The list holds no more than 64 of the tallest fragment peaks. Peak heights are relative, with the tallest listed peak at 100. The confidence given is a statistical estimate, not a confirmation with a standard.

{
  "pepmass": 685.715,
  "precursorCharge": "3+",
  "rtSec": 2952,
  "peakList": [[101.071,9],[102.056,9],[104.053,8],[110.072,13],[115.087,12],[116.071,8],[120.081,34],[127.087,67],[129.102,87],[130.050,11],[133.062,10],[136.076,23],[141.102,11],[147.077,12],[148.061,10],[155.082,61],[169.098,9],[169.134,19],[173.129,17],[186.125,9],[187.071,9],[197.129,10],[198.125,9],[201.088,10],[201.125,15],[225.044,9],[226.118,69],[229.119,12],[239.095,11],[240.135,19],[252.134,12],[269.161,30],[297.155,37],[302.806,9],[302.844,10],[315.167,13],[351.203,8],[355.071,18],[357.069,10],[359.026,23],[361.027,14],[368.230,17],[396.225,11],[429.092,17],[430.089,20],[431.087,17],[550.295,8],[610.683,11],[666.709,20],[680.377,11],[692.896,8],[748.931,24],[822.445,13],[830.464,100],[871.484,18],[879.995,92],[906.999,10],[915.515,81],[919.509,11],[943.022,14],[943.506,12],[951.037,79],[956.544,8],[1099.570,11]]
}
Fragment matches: 101.07 [immonium Q], 102.06 [immonium E], 127.09 [a2], 130.05 [y1-NH3], 136.08 [immonium Y], 141.10 [internal PA-CO], 147.08 [y1], 155.08 [b2], 169.10 [internal PA], 198.13 [a3], 201.09 [y2-NH3], 226.12 [b3], 240.14 [internal PAA], 269.16 [a4], 297.16 [b4], 368.23 [a5], 396.23 [b5], 550.30 [y9++], 610.68 [y15+++], 666.71 [y17+++], 748.93 [y12++], 830.46 [y13++], 871.48 [y14-NH3++], 880.00 [y14++], 907.00 [y15-NH3++], 915.52 [y15++], 919.51 [b16++], 951.04 [y16++], 1099.57 [y9]
Peptide call: GPAAVYLRKPEKERIEAQ
ID confidence: 0.90
Calculated monoisotopic mass: 2054.1273 Da; Backbone bonds with an ion: 9 of 17; Observed mass: 2054.123 Da

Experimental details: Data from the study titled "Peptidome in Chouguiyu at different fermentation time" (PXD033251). In terms of species, the sample is from Siniperca chuatsi. Conditions of this sample: material: fermented fish (Chouguiyu); treatment: spontaneous fermentation; time: 8 days fermentation; extract: peptide extract (0.01 M HCl, ethanol deproteinised). No enzymatic digestion preceded the measurement of these peptides. Fragmentation: HCD; instrument: Q Exactive HF.